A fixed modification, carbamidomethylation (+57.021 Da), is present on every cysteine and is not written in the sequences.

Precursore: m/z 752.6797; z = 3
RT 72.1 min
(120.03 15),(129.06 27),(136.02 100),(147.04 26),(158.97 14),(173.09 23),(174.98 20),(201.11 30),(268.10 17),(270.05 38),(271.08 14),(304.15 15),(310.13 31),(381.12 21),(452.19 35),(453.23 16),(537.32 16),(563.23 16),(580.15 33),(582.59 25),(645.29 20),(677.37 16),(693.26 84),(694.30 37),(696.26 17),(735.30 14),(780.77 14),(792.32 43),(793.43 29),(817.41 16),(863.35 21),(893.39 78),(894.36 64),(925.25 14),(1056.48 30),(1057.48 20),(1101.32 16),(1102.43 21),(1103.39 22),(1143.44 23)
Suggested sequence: SSIEDYDDSTSYTVLQAAYK, probability 99%
Mods: none | Calculated monoisotopic mass: 2255.0118 Da | Precursor mass error: +2.4 ppm | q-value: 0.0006 | Protein: Uncharacterized protein (A0A913WWE5) | Position in protein: 2527-2546 | Order not fixed by the main ion series: I3-D5, Y6-D8, S9-T10
Labelled peaks: 129.06 (y1-H2O); 136.02 (imm Y); 147.04 (y1); 174.98 (b2); 270.05 (b3-H2O); 310.13 (y2); 381.12 (y3); 452.19 (y4); 563.23 (y5-NH3 or y10-H2O++); 580.15 (y5); 693.26 (y6); 694.30 (y6 isotope); 792.32 (y7); 863.35 (y15++); 893.39 (y8); 925.25 (b8); 1056.48 (y9); 1057.48 (y9 isotope); 1143.44 (y10)

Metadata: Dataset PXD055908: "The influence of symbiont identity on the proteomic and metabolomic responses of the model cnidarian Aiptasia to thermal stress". The sample under study is from Exaiptasia diaphana. Recorded for this sample: material: host tissue fraction (symbionts removed). The protease here was trypsin. Tandem mass spectra were obtained on Orbitrap Fusion Lumos by means of HCD fragmentation. Fragments were measured at unit resolution, so match them within 0.5 m/z.